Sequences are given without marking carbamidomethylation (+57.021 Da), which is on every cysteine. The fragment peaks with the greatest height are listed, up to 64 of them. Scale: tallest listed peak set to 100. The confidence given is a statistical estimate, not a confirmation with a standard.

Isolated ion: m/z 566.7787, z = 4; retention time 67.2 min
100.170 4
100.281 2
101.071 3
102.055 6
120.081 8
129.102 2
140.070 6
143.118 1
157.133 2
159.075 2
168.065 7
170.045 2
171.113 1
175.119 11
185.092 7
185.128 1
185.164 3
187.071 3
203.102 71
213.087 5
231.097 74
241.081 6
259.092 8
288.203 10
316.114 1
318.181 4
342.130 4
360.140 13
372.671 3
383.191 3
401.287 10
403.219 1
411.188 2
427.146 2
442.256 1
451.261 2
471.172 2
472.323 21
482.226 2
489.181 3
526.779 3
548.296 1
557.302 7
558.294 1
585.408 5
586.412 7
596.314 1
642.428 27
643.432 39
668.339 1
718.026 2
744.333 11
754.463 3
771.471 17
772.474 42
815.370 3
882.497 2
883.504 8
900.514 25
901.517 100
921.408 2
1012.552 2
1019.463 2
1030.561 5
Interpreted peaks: none made
Call: not identified
Neutral mass: 2263.086 Da
A peptide near this m/z would explain some peaks: TEEEGLALIR, 2+, precursor 565.80. Ions: 175.119 = y1, 231.097 = b2, 288.203 = y2, 360.140 = b3, 401.287 = y3, 472.323 = y4, 489.181 = b4, 585.408 = y5, 642.428 = y6, 771.471 = y7, 900.514 = y8

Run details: The proteins underwent trypsin digestion. The peptide ions were fragmented by HCD; the mass spectrometer was Orbitrap Exploris 480.